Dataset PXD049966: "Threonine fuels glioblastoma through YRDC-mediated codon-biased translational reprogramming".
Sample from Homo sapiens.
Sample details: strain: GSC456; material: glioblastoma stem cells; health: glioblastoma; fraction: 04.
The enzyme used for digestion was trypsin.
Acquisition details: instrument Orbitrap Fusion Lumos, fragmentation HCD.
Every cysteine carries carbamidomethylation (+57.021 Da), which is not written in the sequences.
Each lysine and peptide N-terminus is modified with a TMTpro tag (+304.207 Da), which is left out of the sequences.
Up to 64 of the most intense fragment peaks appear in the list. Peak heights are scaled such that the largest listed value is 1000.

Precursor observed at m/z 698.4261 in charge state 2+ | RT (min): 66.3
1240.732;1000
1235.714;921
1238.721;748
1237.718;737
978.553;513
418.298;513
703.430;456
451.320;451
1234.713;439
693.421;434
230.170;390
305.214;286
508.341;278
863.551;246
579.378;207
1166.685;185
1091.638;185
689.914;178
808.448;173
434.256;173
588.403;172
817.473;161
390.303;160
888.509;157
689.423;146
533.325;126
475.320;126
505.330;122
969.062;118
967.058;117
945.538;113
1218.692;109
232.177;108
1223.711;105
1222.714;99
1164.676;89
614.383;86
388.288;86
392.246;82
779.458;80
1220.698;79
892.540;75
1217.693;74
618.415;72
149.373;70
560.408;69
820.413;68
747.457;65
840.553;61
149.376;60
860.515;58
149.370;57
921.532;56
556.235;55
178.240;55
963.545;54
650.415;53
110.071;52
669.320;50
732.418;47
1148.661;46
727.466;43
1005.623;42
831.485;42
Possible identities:
- LGLDNAGK (prob. 0.99)
Monoisotopic mass: 1394.8379 Da; Precursor error: -0.2 ppm; Explained intensity: 38%; Cleavages seen: 7 of 7; Termini: one end was not made by the enzyme
Ions assigned: 305.214 whole tag, 390.303 a1, 418.298 b1, 451.320 y1, 475.320 b2, 508.341 y2, 560.408 a3, 579.378 y3, 588.403 b3, 689.423 precursor-H2O(2+), 689.914 precursor-NH3(2+), 693.421 y4, 703.430 b4, 808.448 y5, 817.473 b5, 860.515 a6, 888.509 b6, 921.532 y6, 945.538 b7, 978.553 y7